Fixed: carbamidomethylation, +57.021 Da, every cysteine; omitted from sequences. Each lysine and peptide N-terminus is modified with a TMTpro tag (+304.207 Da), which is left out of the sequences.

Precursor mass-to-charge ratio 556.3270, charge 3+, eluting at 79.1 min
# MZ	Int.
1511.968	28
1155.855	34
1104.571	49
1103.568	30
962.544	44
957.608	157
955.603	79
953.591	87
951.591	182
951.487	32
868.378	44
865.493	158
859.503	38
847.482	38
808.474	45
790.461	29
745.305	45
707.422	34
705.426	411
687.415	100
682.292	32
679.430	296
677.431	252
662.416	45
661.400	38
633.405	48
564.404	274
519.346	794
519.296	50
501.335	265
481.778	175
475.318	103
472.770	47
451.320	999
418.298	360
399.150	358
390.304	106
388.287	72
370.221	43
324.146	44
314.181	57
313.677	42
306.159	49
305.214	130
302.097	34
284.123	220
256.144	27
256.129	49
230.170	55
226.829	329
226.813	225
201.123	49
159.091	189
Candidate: LTWPGEDLK
Probability correct: 99%
Other candidates: none found
PTMs: only the fixed ones; Precursor mass error: +0.3 ppm; Share of listed intensity explained: 72%; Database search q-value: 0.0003; Taxon: Bdellovibrio bacteriovorus; Precursor neutral mass: 1665.959 Da
Fragment matches: imm W 159.091, internal-PGE 284.123, internal-GED 302.097, tag ion 305.214, a1 390.304, internal-PGED 399.150, b1 418.298, y1 451.320, y6-H2O++ 472.770, y6++ 481.778, b2-H2O 501.335, b2 519.346, y2 564.404, a3 677.431, y3 679.430, b3-H2O 687.415, b3 705.426, y4-H2O 790.461, y4 808.474, y5-H2O 847.482, b5 859.503, y5 865.493, y6 962.544, b7 1103.568

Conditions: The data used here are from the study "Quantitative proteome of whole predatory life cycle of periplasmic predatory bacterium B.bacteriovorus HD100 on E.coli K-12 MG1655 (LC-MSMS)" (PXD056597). Species of origin: Bdellovibrio bacteriovorus HD100. Recorded for this sample: strain: HD100 and K-12 MG1655; material: cell pellet; genotype: wild type; medium: Ca/HEPES buffer. Protein digestion was performed with trypsin. Instrument for these spectra: Orbitrap Fusion Lumos.